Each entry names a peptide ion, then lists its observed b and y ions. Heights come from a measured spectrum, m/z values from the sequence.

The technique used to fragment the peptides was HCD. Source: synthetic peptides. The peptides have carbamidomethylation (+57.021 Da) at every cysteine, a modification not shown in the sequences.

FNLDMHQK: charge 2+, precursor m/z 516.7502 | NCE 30
147.113 168 y1
262.119 984 b2
275.171 179 y2
375.203 58 b3
386.195 114 y6²⁺
412.230 272 y3
443.216 223 y7²⁺
490.230 61 b4
543.271 463 y4
658.298 777 y5
758.329 67 b6
771.382 999 y6
885.425 495 y7

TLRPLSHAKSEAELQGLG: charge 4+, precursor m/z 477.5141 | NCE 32
189.123 73 y2
215.139 25 b2
371.240 83 b3
403.238 72 b7²⁺
431.242 20 b12³⁺
438.756 54 b8²⁺
474.256 208 b13³⁺
502.804 51 b9²⁺
511.951 253 b14³⁺
554.637 55 b15³⁺
573.644 107 b16³⁺
581.377 45 b5
610.841 86 b11²⁺
611.339 42 b17³⁺
646.359 159 b12²⁺
668.409 73 b6
710.881 999 b13²⁺
767.423 372 b14²⁺
805.468 112 b7
859.963 26 b16²⁺
876.505 147 b8

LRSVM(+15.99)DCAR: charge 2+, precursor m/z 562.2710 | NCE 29
175.119 225 y1
270.192 103 b2
406.187 999 y3
603.328 48 b5
718.355 567 b6
854.349 321 y7
878.386 44 b7
949.423 85 b8

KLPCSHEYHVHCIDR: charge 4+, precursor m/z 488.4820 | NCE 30
175.119 142 y1
242.186 54 b2
350.663 223 y5²⁺
400.198 58 y6²⁺
403.230 24 y3
468.727 51 y7²⁺
538.230 56 y12³⁺
550.259 86 y8²⁺
563.261 222 y4
570.581 999 y13³⁺
576.766 14 b9²⁺
608.275 143 y14³⁺
614.780 86 y9²⁺
626.301 19 b10²⁺
683.309 68 y10²⁺
700.320 191 y5
726.826 185 y11²⁺
799.388 52 y6
806.841 166 y12²⁺
1099.510 16 y8

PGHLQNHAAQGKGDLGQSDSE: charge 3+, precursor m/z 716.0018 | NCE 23
148.060 417 y1
155.081 48 b2
235.092 963 y2
292.140 137 b3
350.119 182 y3
392.696 338 b7²⁺
405.224 104 b4
428.215 552 b8²⁺
437.151 318 y4
463.733 405 b9²⁺
527.763 331 b10²⁺
533.283 79 b5
556.273 52 b11²⁺
565.210 53 y5
610.773 36 y12²⁺
620.321 146 b12²⁺
622.231 202 y6
646.292 30 y13²⁺
647.326 70 b6
648.831 24 b13²⁺
681.810 28 y14²⁺
706.345 379 b14²⁺
735.316 151 y7
750.340 50 y15²⁺
762.887 515 b15²⁺
784.385 121 b7
791.398 215 b16²⁺
807.361 49 y16²⁺
855.422 999 b8
855.427 999 b17²⁺
871.390 132 y17²⁺
898.943 425 b18²⁺
907.364 43 y9
926.459 98 b9
927.932 162 y18²⁺
956.456 932 b19²⁺
996.462 68 y19²⁺
999.972 311 b20²⁺
1024.973 73 y20²⁺
1035.459 30 y10
1054.518 45 b10
1092.480 196 y11
1220.539 93 y12
1291.576 156 y13
1362.613 55 y14

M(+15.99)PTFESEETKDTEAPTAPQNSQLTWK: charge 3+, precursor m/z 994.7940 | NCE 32
147.113 70 y1
245.095 238 b2
333.192 142 y2
346.143 60 b3
434.240 117 y3
547.324 72 y4
551.288 269 y9²⁺
586.807 68 y10²⁺
622.254 103 b5
675.382 50 y5
685.857 196 y12²⁺
762.414 57 y6
876.457 180 y7
905.888 57 b16²⁺
967.371 45 b8
1004.516 108 y8
1068.419 46 b9
1101.569 999 y9
1172.606 188 y10
1181.064 44 y21²⁺
1273.654 147 y11
1369.643 50 y24²⁺
1370.706 539 y12
1418.635 44 b25²⁺
1441.743 112 y13
1612.668 62 b14

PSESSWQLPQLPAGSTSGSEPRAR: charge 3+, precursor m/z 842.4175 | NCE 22
175.119 17 y1
185.092 48 b2
250.159 55 y4²⁺
314.135 62 b3
401.167 51 b4
488.199 45 b5
636.818 180 y13²⁺
674.278 57 b6
693.360 35 y14²⁺
757.390 27 y15²⁺
802.337 75 b7
805.916 999 y16²⁺
862.458 314 y17²⁺
915.421 194 b8
926.487 296 y18²⁺
1019.527 131 y19²⁺
1063.043 86 y20²⁺
1106.559 99 y21²⁺
1171.080 56 y22²⁺
1214.596 46 y23²⁺
1253.616 19 b11

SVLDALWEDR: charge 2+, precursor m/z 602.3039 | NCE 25
175.119 60 y1
187.108 777 b2
290.146 87 y2
300.192 145 b3
359.680 4 y5²⁺
395.198 10 y6²⁺
415.219 109 b4
419.188 213 y3
486.256 119 b5
509.254 244 y8²⁺
558.788 8 y9²⁺
599.340 69 b6
605.268 787 y4
718.352 407 y5
785.419 18 b7
789.389 407 y6
904.416 759 y7
914.462 5 b8
1017.500 999 y8
1029.489 4 b9

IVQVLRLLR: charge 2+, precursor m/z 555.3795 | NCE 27
175.119 999 y1
213.160 275 b2
288.203 77 y2
341.218 240 b3
401.287 118 y3
411.782 29 b7²⁺
440.287 109 b4
449.303 238 y7²⁺
468.324 29 b8²⁺
498.837 167 y8²⁺
553.371 41 b5
557.388 35 y4
670.472 38 y5
709.472 77 b6
769.541 56 y6
822.556 80 b7
897.599 97 y7
935.640 706 b8

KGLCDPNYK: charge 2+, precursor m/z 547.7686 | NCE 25
147.113 91 y1
186.124 19 b2
299.208 30 b3
310.176 88 y2
393.184 19 b7²⁺
424.219 14 y3
455.210 8 y7²⁺
459.238 25 b4
474.716 12 b8²⁺
483.721 3 y8²⁺
521.272 999 y4
574.265 925 b5
636.299 28 y5
671.318 3 b6
785.361 125 b7
796.329 57 y6
909.413 36 y7
948.424 112 b8
966.435 284 y8

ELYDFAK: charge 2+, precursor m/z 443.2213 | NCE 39
147.113 855 y1
218.150 999 y2
243.134 41 b2
365.218 724 y3
480.245 669 y4
643.309 405 y5
756.393 13 y6

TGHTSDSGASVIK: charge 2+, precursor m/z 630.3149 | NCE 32
147.113 624 y1
260.197 501 y2
296.135 823 b3
397.183 325 b4
551.280 826 y11²⁺
574.356 119 y6
579.791 174 y12²⁺
599.242 81 b6
661.388 358 y7
743.295 117 b8
776.415 268 y8
814.333 90 b9
863.447 699 y9
901.365 270 b10
964.495 999 y10
1000.433 328 b11
1113.517 131 b12

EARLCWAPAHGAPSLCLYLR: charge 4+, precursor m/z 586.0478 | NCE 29
175.119 227 y1
201.087 31 b2
282.679 54 y4²⁺
288.203 224 y2
362.694 194 y5²⁺
408.695 29 b6²⁺
419.236 41 y6²⁺
444.213 66 b7²⁺
451.266 952 y3
511.279 32 y8²⁺
564.350 999 y4
596.788 98 b10²⁺
625.298 217 b11²⁺
630.303 57 b5
643.837 55 y11²⁺
660.817 685 b12²⁺
679.356 38 y12²⁺
709.343 138 b13²⁺
714.368 74 y18³⁺
724.381 870 y5
727.882 90 y13²⁺
752.859 565 b14²⁺
809.401 255 b15²⁺
816.382 84 b6
837.465 59 y6
887.419 125 b7
889.417 186 b16²⁺
924.497 34 y7
1021.550 42 y8
1055.509 71 b9
1149.609 34 y10
1320.627 61 b12

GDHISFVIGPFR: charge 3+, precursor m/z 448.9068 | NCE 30
175.119 66 y1
210.124 149 y3²⁺
238.634 85 y4²⁺
295.176 59 y5²⁺
310.115 76 b3
322.187 66 y2
329.153 14 b6²⁺
344.711 2 y6²⁺
378.687 16 b7²⁺
419.240 314 y3
423.199 82 b4
476.262 999 y4
510.231 57 b5
589.346 533 y5
657.299 201 b6
688.414 16 y6
756.367 315 b7
869.452 10 b8
926.473 4 b9